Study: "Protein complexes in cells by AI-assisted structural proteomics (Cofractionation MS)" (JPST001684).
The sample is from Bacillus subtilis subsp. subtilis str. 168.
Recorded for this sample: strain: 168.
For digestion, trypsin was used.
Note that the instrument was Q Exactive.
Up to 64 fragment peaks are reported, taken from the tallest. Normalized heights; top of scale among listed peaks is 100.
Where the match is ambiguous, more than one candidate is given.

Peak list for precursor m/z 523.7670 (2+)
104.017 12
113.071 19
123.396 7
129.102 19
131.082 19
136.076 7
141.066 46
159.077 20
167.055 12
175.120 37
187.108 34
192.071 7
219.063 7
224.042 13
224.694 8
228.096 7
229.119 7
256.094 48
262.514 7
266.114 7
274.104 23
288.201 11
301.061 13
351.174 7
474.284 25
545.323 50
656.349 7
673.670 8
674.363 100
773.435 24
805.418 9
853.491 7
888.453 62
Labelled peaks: y1 175.120, y2 288.201, y3 474.284, y4 545.323, y5 674.363, y6 773.435, y7 888.453, b2 159.077, b3 274.104, b2-H2O 141.066, b3-H2O 256.094, a2 131.082, internal VQ(deam) 229.119
ID: GTDVQ(deam)AWIR
Match confidence: secure
Runners-up: none close
Mods: deamidation on Q5
Formula: C46H71N13O15
Theoretical neutral mass: 1045.5193 Da
Error: +0.2 ppm
Intensity explained: 68%
Bond coverage: 7 of 8
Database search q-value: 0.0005
Species: Gallus gallus
Neutral mass: 1045.519 Da